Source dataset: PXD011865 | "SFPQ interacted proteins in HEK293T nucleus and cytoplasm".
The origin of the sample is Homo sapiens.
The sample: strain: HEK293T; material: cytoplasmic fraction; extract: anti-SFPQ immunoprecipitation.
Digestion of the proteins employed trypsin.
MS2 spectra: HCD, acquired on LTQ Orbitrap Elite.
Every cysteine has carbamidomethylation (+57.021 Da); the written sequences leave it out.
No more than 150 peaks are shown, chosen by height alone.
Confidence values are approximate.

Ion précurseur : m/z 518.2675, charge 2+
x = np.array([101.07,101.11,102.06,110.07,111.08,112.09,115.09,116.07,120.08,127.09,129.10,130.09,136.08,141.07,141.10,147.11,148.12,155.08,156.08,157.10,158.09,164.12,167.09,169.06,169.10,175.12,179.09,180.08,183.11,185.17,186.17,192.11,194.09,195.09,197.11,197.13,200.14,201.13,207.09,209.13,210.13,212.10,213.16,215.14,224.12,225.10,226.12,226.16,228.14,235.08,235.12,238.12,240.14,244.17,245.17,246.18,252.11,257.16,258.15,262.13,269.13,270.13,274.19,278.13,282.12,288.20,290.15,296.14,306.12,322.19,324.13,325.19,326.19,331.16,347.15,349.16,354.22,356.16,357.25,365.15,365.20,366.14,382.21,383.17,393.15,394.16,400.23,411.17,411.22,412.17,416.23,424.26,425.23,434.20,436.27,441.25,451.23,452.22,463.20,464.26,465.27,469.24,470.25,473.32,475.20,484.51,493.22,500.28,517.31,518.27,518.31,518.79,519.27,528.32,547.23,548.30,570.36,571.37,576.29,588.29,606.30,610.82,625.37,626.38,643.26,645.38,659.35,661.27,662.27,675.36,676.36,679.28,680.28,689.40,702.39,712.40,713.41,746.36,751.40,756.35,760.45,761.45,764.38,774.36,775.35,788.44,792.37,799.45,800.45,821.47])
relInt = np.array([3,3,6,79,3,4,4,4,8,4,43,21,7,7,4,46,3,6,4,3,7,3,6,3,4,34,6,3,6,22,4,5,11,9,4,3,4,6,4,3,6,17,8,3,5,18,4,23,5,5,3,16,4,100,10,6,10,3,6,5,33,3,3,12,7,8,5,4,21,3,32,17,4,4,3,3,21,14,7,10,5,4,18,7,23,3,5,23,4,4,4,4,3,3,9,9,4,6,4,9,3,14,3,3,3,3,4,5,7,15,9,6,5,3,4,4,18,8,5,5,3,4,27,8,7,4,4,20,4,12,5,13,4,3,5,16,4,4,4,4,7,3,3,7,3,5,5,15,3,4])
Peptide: EGHSPGNLPK 99%
Modified residues: none
Calculated mass: 1034.5145 Da
Intensity explained: 51%
Cleavages seen: 6 of 9
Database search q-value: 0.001
Source protein: Zinc finger C2HC domain-containing protein 1A (ZC2HC1A, Q96GY0)
Observed mass: 1034.520 Da
Cleavage: one end was not made by the enzyme
Interpreted peaks: [(147.11, "y1"), (244.17, "y2"), (357.25, "y3"), (528.32, "y5"), (625.37, "y6"), (712.40, "y7"), (324.13, "b3"), (411.17, "b4"), (679.28, "b7"), (792.37, "b8"), (129.10, "y1-H2O"), (130.09, "y1-NH3"), (226.16, "y2-H2O"), (416.23, "y8-H2O++"), (169.06, "b2-H2O"), (306.12, "b3-H2O"), (393.15, "b4-H2O"), (547.23, "b6-H2O"), (661.27, "b7-H2O"), (774.36, "b8-H2O"), (102.06, "a1"), (296.14, "a3"), (383.17, "a4"), (764.38, "a8"), (518.27, "prec++"), (269.13, "PGN internal"), (282.12, "GHS internal"), (325.19, "NLP internal"), (356.16, "SPGN internal"), (382.21, "PGNL internal"), (101.11, "imm. K"), (110.07, "imm. H"), (111.08, "imm. H 13C"), (148.12, "y1 13C"), (245.17, "y2 13C"), (270.13, "PGN internal 13C"), (326.19, "NLP internal 13C"), (394.16, "b4-H2O 13C"), (412.17, "b4 13C"), (626.38, "y6 13C"), (680.28, "b7 13C"), (713.41, "y7 13C"), (775.35, "b8-H2O 13C")]